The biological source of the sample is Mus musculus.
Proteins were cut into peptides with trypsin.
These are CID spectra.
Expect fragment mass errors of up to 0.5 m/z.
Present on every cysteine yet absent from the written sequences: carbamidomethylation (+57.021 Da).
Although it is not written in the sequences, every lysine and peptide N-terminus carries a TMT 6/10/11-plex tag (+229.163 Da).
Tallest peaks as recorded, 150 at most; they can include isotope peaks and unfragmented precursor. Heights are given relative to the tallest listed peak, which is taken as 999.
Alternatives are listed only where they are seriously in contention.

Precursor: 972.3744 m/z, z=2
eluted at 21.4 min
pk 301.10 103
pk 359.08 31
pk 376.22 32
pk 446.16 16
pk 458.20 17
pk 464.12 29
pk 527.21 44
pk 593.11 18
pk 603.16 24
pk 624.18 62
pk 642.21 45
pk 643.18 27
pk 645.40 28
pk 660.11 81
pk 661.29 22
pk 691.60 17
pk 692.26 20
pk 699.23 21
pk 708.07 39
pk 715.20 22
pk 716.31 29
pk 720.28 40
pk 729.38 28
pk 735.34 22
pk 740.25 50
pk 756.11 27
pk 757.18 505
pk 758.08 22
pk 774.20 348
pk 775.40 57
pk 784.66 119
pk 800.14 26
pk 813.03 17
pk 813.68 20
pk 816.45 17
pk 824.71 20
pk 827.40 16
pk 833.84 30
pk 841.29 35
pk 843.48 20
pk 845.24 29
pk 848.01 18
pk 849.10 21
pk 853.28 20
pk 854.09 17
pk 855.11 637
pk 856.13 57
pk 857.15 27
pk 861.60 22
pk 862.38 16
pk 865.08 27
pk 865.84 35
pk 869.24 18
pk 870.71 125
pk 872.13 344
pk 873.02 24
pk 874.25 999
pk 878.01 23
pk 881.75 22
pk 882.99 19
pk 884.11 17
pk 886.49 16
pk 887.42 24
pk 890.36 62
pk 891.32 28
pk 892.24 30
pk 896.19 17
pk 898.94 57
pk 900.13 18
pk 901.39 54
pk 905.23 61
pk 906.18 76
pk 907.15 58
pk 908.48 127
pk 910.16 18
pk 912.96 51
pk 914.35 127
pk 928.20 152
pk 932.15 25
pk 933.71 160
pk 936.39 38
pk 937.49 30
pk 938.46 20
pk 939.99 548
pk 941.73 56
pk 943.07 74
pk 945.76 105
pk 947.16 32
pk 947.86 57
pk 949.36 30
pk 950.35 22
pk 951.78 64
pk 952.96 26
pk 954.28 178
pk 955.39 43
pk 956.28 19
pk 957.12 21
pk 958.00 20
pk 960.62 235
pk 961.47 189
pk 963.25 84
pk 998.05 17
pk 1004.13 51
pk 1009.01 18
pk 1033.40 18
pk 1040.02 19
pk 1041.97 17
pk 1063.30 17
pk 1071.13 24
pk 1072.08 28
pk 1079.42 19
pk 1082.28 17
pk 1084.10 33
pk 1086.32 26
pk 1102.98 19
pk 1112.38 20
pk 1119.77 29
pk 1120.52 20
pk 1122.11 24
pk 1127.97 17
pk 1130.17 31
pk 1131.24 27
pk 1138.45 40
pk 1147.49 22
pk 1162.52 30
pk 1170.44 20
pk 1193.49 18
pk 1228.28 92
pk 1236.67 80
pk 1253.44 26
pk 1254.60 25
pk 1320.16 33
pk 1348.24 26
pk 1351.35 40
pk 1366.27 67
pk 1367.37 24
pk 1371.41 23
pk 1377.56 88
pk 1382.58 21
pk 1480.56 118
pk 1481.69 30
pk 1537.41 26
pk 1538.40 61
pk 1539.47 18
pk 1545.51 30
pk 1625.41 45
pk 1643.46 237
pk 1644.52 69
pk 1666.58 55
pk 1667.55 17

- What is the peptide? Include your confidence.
  * APPEGCVS[Phospho]EDEGEGDS (prob. 0.99)

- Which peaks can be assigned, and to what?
  y15 at 1643.46, b11 at 1480.56, b1 at 301.10, parent-18^2+ at 963.25, y9-98 at 906.18, y15 iso1 at 1644.52, b13 at 1666.58, y9 at 1004.13, y15-18 at 1625.41, y13-98 at 1351.35, b9-98 at 1138.45, y7 at 708.07, b6 at 841.29, b11 iso1 at 1481.69, y15-98 at 1545.51, y5 at 464.12, b10-98 at 1253.44, b10-98 iso1 at 1254.60, b11-98 at 1382.58, y6 at 593.11, b13 iso1 at 1667.55